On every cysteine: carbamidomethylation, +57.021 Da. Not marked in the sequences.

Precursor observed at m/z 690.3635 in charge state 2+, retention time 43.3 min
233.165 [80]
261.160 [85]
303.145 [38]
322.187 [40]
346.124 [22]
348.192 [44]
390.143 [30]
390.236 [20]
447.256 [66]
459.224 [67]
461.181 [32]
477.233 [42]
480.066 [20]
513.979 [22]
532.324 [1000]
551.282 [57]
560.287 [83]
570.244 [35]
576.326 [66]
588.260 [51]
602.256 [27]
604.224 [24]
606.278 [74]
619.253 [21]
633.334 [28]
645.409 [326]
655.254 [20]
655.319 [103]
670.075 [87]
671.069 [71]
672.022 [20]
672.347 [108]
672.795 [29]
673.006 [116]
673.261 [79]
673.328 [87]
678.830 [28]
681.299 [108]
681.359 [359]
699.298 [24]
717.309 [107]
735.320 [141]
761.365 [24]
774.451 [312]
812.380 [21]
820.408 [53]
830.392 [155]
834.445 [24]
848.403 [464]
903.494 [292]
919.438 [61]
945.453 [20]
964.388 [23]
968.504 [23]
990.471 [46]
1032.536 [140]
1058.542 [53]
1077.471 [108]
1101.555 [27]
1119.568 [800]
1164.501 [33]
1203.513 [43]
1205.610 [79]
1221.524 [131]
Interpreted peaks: y2 = 322.187 | y4 = 532.324 | y5 = 645.409 | y6 = 774.451 | y7 = 903.494 | y8 = 1032.536 | y9 = 1119.568 | y9++ = 560.287 | b2 = 261.160 | b3 = 348.192 | b4 = 477.233 | b5 = 606.278 | b6 = 735.320 | b7 = 848.403 | b8 = 945.453 | b9 = 1058.542 | b10 = 1205.610 | y9-H2O = 1101.555 | y9-H2O++ = 551.282 | b4-H2O = 459.224 | b5-H2O = 588.260 | b6-H2O = 717.309 | b7-H2O = 830.392 | a2 = 233.165 | a7 = 820.408 | p-H2O++ = 681.359 | int SEE = 346.124
Top candidate: FLSEEELPIFR, probability 99%
Precursor error: -0.6 ppm | Bond coverage: 9 of 10 | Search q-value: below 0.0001 | Observed mass: 1378.712 Da | Residues the ladder does not order: F1-L2

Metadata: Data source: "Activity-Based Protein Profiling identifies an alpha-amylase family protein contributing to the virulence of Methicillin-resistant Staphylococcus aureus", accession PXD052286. Species: Staphylococcus aureus. Conditions of this sample: strain: USA300 JE2; material: cells; medium: tryptic soy agar with 100 mM MgCl2; time: 24 h growth; extract: streptavidin enrichment of probe-labelled proteins. Peptides were produced with trypsin as the protease. Peptides were fragmented with CID and the spectra were recorded on LTQ Orbitrap.